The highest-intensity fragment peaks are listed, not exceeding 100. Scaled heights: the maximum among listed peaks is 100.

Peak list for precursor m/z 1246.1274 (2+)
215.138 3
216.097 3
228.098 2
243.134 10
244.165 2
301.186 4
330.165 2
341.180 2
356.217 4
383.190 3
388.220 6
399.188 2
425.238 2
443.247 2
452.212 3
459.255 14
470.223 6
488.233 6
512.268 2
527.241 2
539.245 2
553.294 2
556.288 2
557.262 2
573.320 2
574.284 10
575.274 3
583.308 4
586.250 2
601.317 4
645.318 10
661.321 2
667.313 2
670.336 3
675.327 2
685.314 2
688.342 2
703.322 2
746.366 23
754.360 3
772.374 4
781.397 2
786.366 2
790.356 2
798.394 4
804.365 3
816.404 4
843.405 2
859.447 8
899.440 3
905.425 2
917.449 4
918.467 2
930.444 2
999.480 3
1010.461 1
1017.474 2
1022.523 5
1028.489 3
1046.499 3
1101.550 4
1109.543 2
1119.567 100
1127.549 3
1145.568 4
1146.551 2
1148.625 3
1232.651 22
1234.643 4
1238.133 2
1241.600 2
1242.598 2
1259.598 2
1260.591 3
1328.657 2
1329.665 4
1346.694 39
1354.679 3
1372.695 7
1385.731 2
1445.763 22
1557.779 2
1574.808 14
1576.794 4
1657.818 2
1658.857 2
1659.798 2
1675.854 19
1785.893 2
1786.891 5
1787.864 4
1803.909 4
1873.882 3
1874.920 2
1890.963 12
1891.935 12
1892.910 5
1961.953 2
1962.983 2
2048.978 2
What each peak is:
- y2 +PK, 244.165
- y3 +G, 301.186
- y4 +S, 388.220
- y5 +A, 459.255
- y6 +D, 574.284
- y7 +A, 645.318
- y8 +T, 746.366
- y9 +I, 859.447
- y10 +Y, 1022.523
- y11 +P, 1119.567
- y12 +L, 1232.651
- y13 +N, 1346.694
- y14 +V, 1445.763
- y15 +E, 1574.808
- y16 +T, 1675.854
- y17 +Q, 1803.909
- b2 +IE, 243.134
- b3 +L, 356.217
- b4 +S, 443.247
- b6 +SA, 601.317
- b7 +S, 688.342
- b8 +Q, 816.404
- b9 +T, 917.449
- b10 +E, 1046.499
- b11 +V, 1145.568
- b12 +N, 1259.598
- b13 +L, 1372.695
- y6-NH3, 557.262
- y11-H2O, 1101.550
- y13-NH3, 1329.665
- y15-NH3, 1557.779
- y17-H2O, 1785.893
- y17-NH3, 1786.891
- b4-H2O, 425.238
- b5-H2O, 512.268
- b6-H2O, 583.308
- b7-H2O, 670.336
- b8-H2O, 798.394
- b9-H2O, 899.440
- b10-H2O, 1028.489
- b11-H2O, 1127.549
- b12-H2O, 1241.600
- b13-H2O, 1354.679
- a2, 215.138
- a6, 573.320
- SQ internal, 216.097
- ELS internal, 330.165
- PYITAD internal, 661.321
- b12-H2O M+1, 1242.598
- b12 M+1, 1260.591
Top candidate: IELSSASQTEVNLPYITADASGPK
Certainty: 0.99
Not ruled out: none found
Mods: none
Calculated mass: 2490.2490 Da
Precursor error: -3.5 ppm
Share of listed intensity explained: 74%
Cleavages seen: 20 of 23
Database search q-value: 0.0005
Precursor neutral mass: 2490.240 Da
Order taken from the database: I1-E2, S5-A6, P23-K24

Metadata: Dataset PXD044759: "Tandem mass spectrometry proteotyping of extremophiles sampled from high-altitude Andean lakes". Conditions of this sample: organism: unclassified Chromatiaceae bacterium; strain: isolate SS13; material: cells. Cleavage enzyme: trypsin. Recorded on Q Exactive HF.